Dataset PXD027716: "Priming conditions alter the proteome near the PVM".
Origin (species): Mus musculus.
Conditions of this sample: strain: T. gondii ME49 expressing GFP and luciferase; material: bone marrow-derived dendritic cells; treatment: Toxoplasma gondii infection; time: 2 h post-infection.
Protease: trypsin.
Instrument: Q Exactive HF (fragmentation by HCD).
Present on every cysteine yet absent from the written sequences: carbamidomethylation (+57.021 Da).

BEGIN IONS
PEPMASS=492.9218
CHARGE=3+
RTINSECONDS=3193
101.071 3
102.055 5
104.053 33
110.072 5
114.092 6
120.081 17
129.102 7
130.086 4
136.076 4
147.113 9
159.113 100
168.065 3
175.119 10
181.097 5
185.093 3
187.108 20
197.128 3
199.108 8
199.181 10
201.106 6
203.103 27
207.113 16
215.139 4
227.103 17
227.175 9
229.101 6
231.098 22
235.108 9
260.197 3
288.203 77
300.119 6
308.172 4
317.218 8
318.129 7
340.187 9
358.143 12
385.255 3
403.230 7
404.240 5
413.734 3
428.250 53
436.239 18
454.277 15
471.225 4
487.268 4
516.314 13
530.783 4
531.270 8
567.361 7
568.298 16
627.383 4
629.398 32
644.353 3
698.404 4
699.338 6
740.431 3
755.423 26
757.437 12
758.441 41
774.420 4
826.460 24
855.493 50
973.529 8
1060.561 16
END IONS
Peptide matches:
  SVTESFAGMIHGLK (confidence 99%)
Theoretical neutral mass: 1475.7442 Da
Explained intensity: 38%
Bond coverage: 11 of 13
Source protein: Cis-aconitate decarboxylase (Acod1, P54987)
Residues: 5-18
Protein's organism: Mus musculus
Explained peaks: y1 147.113, y2 260.197, y3 317.218, y3(2+) 159.113, y4 454.277, y5 567.361, y6 698.404, y7 755.423, y8 826.460, y8(2+) 413.734, y9 973.529, y9(2+) 487.268, y10 1060.561, y10(2+) 530.783, b2 187.108, y1-H2O 129.102, y1-NH3 130.086, internal TES-H2O 300.119, internal IHG 308.172, internal TES 318.129, immonium E 102.055, immonium M 104.053, immonium H 110.072, immonium F 120.081
Probable co-eluting peptide: MPELIDIR (2+, m/z 493.77): y1 175.119, b2 229.101, y2 288.203, b3 358.143, y3 403.230, b4 471.225, y4 516.314, y5 629.398, b6 699.338, y6 758.441, y7 855.493